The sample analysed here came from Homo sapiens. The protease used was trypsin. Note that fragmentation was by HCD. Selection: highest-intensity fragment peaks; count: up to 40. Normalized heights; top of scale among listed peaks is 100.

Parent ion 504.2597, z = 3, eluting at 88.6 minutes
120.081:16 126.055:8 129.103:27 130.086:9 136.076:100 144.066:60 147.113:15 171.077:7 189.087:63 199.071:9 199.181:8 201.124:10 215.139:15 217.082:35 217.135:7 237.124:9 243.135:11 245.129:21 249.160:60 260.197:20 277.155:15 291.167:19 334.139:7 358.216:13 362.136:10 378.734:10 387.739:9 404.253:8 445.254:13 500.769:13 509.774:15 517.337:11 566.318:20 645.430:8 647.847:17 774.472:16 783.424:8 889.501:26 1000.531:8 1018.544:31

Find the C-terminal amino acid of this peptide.
K (lysine).

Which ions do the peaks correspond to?
y1 +K at 147.11 | y3 +SG at 291.17 | y4 +I at 404.25 | y5 +L at 517.34 | y6 +K at 645.43 | y7 +E at 774.47 | y7(2+) at 387.74 | y8 +N[Deamidated] at 889.50 | y8(2+) at 445.25 | y9 +E at 1018.54 | y9(2+) at 509.77 | y10(2+) +I at 566.32 | y11(2+) +Y at 647.85 | b2 +DT at 217.08 | y1-18 at 129.10 | y1-17 at 130.09 | y7-18(2+) at 378.73 | y9-18 at 1000.53 | y9-18(2+) at 500.77 | b2-18 at 199.07 | b3-18 at 362.14 | a2 at 189.09 | internal-IS at 201.12 | internal-IE-28 at 215.14 | internal-IE at 243.14 | internal-YI-28 at 249.16 | internal-YI at 277.16 | immonium Y at 136.08

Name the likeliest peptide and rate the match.
1) DTYIEN[Deamidated]EKLISGK: 99%